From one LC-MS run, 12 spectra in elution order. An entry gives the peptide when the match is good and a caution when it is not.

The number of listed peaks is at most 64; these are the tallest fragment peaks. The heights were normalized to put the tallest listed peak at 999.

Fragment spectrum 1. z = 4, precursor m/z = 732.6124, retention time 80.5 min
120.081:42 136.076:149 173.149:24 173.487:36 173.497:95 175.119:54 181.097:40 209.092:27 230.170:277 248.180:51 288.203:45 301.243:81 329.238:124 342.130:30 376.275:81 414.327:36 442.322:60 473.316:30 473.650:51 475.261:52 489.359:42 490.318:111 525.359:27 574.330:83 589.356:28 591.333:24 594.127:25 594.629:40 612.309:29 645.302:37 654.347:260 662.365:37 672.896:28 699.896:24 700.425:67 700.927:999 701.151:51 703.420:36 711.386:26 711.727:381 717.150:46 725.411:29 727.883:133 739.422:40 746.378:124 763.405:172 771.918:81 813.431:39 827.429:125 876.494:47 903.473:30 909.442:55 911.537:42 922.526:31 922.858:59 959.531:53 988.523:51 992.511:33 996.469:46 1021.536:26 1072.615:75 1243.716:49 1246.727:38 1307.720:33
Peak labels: tag ion (230.170), b10^2 (654.347), b12^2 (763.405), Imm-Y (136.076), b11^2 (727.883), b13^2 (827.429), y8 (746.378), y6 (574.330), y9 (909.442), y1 (175.119), y5 (475.261), y10 (996.469), Imm-F (120.081)
Best hit: (tmt)-N(deam)GLHRPVSTDFAQYNSYGDVSGGVR at M+1 - 0.90

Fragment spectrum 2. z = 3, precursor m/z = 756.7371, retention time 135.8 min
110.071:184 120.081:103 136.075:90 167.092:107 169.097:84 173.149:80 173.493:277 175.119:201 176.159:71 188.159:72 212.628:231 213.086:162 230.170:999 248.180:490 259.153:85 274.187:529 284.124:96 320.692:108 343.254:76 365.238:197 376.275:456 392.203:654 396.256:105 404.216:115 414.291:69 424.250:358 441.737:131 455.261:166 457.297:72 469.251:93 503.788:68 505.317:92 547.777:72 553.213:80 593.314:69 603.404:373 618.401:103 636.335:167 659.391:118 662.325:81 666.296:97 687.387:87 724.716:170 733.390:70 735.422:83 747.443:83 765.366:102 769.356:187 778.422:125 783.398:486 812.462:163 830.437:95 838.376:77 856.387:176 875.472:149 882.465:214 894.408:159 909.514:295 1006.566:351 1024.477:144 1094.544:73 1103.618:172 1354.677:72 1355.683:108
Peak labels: tag ion (230.170), b4^2 (392.203), y2 (274.187), b4 (783.398), b1 (424.250), y9 (1006.566), y8 (909.514), b1^2 (212.628), b5 (882.465), y1 (175.119), Imm-H (110.071), y10 (1103.618), y12-H2O^2 (636.335), y8^2 (455.261), y7 (812.462), int. PD (213.086), b5^2 (441.737), a1 (396.256), Imm-F (120.081), int. PDA (284.124), int. AP (169.097), b7 (1094.544), b7^2 (547.777), y9^2 (503.788)
Best hit: (tmt)-H(cam)PFDVPDAPPPPNIVDVR - 0.90

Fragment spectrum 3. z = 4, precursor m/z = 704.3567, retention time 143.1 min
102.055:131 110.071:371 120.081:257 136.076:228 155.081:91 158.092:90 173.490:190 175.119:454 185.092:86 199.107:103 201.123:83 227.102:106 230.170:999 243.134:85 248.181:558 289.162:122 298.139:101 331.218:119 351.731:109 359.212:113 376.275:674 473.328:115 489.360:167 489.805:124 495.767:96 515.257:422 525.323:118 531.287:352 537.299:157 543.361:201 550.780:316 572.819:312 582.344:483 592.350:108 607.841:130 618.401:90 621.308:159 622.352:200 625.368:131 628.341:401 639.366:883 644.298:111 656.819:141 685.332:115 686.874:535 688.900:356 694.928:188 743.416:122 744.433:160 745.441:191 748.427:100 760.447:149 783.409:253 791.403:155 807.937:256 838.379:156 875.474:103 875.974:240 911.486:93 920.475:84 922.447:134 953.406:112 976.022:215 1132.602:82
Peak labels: tag ion (230.170), b10^2 (686.874), y1 (175.119), y5 (515.257), Imm-H (110.071), b8^2 (572.819), Imm-F (120.081), b12^2 (807.937), b9^2 (622.352), b7^2 (537.299), y8 (838.379), Imm-E (102.055), y3 (289.162), b11^2 (743.416), y9 (953.406), y6 (644.298), y1-NH3 (158.092)
Best hit: (tmt)-RDVQTPFAVELEVFDGHEPEGGR at M+1 - 0.99

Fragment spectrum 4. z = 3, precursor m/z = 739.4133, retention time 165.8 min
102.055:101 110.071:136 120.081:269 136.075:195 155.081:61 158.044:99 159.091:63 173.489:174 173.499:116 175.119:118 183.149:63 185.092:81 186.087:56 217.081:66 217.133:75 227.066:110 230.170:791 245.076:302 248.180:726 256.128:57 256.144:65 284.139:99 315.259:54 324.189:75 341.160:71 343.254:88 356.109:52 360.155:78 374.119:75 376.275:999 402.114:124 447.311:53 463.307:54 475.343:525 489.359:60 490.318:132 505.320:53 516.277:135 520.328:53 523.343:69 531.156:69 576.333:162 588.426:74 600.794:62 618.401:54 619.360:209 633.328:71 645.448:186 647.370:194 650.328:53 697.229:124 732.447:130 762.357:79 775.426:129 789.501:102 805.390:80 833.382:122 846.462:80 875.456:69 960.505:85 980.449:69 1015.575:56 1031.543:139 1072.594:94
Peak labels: y1 (376.275), tag ion (230.170), Imm-F (120.081), y3 (619.360), b4 (647.370), b3 (576.333), b8 (1031.543), y2 (490.318), y4 (732.447), b5 (775.426), y7 (1072.594), b7 (960.505), b6 (846.462), int. GPW (341.160), Imm-W (159.091), y6 (1015.575)
Best hit: (tmt)-QFAAQANAIGPWIQ(deam)NK(tmt) - 0.95 or (tmt)-QFAAQANAIGPWIQN(deam)K(tmt) - 0.05

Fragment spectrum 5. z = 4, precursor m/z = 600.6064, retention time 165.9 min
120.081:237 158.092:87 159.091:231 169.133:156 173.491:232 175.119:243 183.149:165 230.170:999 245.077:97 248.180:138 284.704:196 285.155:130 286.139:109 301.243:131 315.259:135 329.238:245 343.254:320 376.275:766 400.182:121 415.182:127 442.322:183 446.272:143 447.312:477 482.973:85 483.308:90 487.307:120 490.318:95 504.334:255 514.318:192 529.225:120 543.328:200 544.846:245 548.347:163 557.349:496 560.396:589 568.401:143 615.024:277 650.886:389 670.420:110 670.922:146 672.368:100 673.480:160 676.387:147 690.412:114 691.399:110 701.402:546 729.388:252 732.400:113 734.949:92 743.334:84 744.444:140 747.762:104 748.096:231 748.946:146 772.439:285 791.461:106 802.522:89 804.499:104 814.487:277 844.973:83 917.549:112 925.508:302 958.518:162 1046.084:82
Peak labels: nothing assigned
Best hit: no confident match

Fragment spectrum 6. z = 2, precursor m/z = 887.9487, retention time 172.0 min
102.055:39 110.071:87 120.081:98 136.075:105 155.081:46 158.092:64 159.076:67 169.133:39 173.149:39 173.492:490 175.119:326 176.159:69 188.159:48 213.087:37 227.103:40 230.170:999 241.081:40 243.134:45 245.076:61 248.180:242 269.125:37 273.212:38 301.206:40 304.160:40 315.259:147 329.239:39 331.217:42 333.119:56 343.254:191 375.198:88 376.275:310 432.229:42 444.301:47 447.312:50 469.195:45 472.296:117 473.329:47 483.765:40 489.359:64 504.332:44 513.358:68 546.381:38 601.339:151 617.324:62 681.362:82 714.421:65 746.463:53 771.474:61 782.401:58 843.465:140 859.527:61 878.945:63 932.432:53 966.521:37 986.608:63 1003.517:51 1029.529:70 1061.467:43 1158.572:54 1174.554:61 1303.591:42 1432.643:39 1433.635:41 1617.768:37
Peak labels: tag ion (230.170), y1 (175.119), b1 (343.254), b3 (601.339), a1 (315.259), b5 (843.465), b2 (472.296), y3 (375.198), b6 (1029.529), b4 (714.421), y1-NH3 (158.092), parent-H2O^2 (878.945), y5 (617.324), y9 (1174.554), b7 (1158.572), y7 (932.432), a2 (444.301), y8 (1061.467), y10 (1303.591), y11+i (1433.635), y2 (304.160), y11 (1432.643), Imm-E (102.055)
Best hit: (tmt)-IEELEE(cam)EIEAER - 0.35 or (tmt)-IEELEE(cam)ELEAER - 0.35

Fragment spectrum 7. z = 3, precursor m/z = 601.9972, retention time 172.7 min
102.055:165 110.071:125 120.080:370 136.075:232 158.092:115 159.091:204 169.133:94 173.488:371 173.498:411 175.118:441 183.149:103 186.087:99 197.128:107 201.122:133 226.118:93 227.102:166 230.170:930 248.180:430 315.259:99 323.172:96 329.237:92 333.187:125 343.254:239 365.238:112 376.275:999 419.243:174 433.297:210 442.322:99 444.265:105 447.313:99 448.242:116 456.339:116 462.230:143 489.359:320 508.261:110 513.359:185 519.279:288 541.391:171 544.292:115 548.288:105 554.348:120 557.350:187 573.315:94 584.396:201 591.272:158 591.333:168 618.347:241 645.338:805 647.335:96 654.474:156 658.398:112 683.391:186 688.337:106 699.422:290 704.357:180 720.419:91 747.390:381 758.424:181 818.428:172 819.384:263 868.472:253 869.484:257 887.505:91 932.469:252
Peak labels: tag ion (230.170), y5 (645.338), y1 (175.118), b5 (747.390), b3 (519.279), b7-CH4SO (868.472), b7 (932.469), b4 (618.347), b5-CH4SO (683.391), y6 (758.424), y3 (419.243), b6 (818.428), Imm-E (102.055), b4-CH4SO (554.348), b2 (448.242), y1-NH3 (158.092), y4 (548.288), y5^2 (323.172)
Best hit: (tmt)-M(ox)AAVEANLLPEMLR at M+1 - 0.99

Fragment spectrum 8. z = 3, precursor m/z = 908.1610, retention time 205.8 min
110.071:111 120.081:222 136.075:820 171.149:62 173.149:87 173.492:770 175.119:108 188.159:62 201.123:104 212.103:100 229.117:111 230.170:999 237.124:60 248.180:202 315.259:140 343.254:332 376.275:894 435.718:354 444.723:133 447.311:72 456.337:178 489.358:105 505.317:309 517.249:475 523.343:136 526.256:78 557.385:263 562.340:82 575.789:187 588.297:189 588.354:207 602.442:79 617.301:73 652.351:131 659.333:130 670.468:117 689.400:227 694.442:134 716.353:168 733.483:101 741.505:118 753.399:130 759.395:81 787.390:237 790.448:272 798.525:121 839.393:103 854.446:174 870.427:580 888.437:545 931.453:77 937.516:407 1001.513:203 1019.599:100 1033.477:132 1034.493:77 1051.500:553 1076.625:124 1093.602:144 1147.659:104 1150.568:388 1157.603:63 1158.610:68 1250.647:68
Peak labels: y1 (376.275), Imm-Y (136.075), b5-H2O (870.427), b6 (1051.500), b5 (888.437), b6-H2O^2 (517.249), b7 (1150.568), b5-H2O^2 (435.718), b10^2 (787.390), Imm-F (120.081), b7^2 (575.789), b5^2 (444.723), b6-H2O (1033.477), y2 (489.358), b6^2 (526.256), b6-NH3 (1034.493), b3 (617.301)
Best hit: (tmt)-EEQ(deam)RDYVFYLAVGNYRLK(tmt) - 0.50

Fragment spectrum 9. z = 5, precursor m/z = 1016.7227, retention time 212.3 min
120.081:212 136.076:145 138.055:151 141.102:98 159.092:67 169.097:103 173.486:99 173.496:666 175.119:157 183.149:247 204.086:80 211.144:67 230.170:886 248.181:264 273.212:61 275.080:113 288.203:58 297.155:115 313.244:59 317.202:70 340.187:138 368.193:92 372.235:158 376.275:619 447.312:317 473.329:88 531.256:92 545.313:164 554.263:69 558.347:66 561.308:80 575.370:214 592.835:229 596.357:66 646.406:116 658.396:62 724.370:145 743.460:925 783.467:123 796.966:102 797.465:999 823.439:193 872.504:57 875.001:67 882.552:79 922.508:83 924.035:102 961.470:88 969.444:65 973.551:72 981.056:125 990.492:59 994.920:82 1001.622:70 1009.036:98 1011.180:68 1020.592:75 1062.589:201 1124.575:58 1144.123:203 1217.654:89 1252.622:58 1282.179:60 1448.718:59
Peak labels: b10^2 (797.465), y5 (743.460), tag ion (230.170), y1 (376.275), y2 (447.312), int. PI-CO (183.149), y3 (575.370), Imm-F (120.081), b16^2 (1144.123), b15^2 (1062.589), b5 (823.439), y5^2 (372.235), b4 (724.370), Imm-Y (136.076), int. EPI (340.187), b14^2 (981.056), y4 (646.406), int. PAQ (297.155), int. NC(cam) (275.080), int. PA (169.097), b13^2 (924.035), int. PA-CO (141.102), int. PGVN (368.193), int. PGVNY (531.256), b17^2 (1217.654), b6 (922.508), b3 (561.308), y7 (973.551), int. PI (211.144), y3-NH3 (558.347), y6 (872.504)
Best hit: (tmt)-TTEYVVSNLK(tmt)PGVNYYFQVSAVNC(cam)AGQGEPIEMTEPAQAK(tmt) at M+2 - 0.50 or (tmt)-TTEYVVSNLK(tmt)PGVNYYFQ(deam)VSAVNC(cam)AGQGEPIEMTEPAQAK(tmt) at M+1 - 0.20 or (tmt)-TTEYVVSNLK(tmt)PGVNYYFQVSAVN(deam)C(cam)AGQGEPIEMTEPAQAK(tmt) at M+1 - 0.15

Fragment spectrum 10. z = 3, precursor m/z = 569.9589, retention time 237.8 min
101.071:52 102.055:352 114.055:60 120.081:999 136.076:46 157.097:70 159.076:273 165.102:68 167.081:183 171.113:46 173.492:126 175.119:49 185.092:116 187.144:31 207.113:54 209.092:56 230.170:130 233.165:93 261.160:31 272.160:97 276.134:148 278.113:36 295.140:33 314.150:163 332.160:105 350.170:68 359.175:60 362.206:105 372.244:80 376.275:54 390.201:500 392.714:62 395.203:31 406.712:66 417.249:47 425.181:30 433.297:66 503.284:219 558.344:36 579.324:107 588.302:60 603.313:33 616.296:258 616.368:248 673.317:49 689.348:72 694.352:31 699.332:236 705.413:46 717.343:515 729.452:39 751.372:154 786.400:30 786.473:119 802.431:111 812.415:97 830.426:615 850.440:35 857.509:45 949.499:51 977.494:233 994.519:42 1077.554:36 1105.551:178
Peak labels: nothing assigned
Best hit: not identified

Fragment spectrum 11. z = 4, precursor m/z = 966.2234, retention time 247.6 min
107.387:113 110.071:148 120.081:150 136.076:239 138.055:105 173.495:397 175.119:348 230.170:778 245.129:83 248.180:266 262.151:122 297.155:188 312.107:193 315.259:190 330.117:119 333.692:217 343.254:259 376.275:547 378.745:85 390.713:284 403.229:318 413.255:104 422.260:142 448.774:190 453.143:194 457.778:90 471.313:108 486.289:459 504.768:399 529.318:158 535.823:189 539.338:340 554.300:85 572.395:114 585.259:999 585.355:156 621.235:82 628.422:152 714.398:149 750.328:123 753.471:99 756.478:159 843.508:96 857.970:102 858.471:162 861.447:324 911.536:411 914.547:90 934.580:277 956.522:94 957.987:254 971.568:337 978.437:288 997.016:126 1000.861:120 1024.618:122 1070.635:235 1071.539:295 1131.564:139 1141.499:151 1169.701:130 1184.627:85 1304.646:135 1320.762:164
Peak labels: tag ion (230.170), y1 (175.119), y29^3 (1071.539), b7 (978.437), Imm-Y (136.076), y16^2+i (858.471), b8 (1141.499), Imm-F (120.081), y21^2 (1131.564), y18^2 (997.016), b5 (750.328), y16^2 (857.970), y4-NH3^2 (245.129)
Best hit: (tmt)-DGSC(cam)TVEYIPFTPGDYDVNITFGGRPIPGSPFR at M+1 - 0.90

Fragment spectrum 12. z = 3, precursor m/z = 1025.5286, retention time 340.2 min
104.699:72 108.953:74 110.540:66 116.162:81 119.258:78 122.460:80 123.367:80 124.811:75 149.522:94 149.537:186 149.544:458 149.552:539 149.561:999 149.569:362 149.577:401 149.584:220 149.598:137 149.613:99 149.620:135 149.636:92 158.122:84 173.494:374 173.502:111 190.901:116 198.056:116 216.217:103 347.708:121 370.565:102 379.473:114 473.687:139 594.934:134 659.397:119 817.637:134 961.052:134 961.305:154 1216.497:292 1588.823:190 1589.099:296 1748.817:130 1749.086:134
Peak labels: b10 (1588.823), b11 (1748.817)
Best hit: (tmt)-DHTGGPYC(cam)NK(tmt)C(cam)LPGFYGDPTK(tmt) at M+3 - 0.40 or (tmt)-SIGYDDTDESHRAEHIESRTLAIAR at M+3 - 0.05

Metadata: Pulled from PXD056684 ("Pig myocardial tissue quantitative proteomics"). The sample analysed here came from Sus scrofa domesticus. Experimental condition: strain: Large White; material: myocardial tissue. The proteins underwent trypsin digestion. Which instrument and fragmentation? Orbitrap Fusion and HCD.